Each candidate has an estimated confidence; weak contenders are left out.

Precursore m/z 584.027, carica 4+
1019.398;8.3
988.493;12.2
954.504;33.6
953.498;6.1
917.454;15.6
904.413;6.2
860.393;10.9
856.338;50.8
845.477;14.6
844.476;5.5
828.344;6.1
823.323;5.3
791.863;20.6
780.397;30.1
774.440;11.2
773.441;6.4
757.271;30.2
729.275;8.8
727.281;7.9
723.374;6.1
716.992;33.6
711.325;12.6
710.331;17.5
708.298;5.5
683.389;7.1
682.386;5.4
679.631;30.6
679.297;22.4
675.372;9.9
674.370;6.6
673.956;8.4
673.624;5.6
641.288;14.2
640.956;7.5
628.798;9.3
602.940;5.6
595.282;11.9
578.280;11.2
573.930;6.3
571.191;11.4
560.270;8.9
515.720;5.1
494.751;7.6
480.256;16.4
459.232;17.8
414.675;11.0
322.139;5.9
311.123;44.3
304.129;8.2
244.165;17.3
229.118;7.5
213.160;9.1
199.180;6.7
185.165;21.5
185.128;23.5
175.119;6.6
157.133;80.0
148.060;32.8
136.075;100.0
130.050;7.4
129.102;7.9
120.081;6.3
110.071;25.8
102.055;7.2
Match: ALLN[+0.9840]NSHYYHMAHGKDFASR
Est. probability: 0.50
Alternatives: ALLNN[+0.9840]SHYYHMAHGKDFASR [0.45]
These differ only in where the modification sits.
Source protein: Dihydrolipoyl dehydrogenase, mitochondrial (DLD, P09622); Location: 90-109
Peak identities, assuming the first:
110.071	imm H
120.081	imm F
136.075	imm Y
157.133	a2+
175.119	y1+
185.128	b2+
229.118	internal LN[+0.9840]
459.232	y8++
480.256	y4+
494.751	y9++
560.270	y10++
573.930	y14+++
595.282	y5+
602.940	y15+++
628.798	y11++
640.956	y16+++
641.288	y16+++ 13C
679.297	y17+++
679.631	y17+++ 13C
710.331	y12++
716.992	y18+++
723.374	y6+
780.397	y7+
791.863	y13++
860.393	y14++
917.454	y8+
988.493	y9+

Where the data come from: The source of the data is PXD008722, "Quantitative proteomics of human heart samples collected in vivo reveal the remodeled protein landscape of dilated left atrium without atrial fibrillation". Sample source (organism): Homo sapiens. Experimental condition: material: right atrium biopsy; clinical group: mitral valve regurgitation; fraction: 2. Digestion: trypsin. Spectra from Q Exactive, fragmentation method HCD.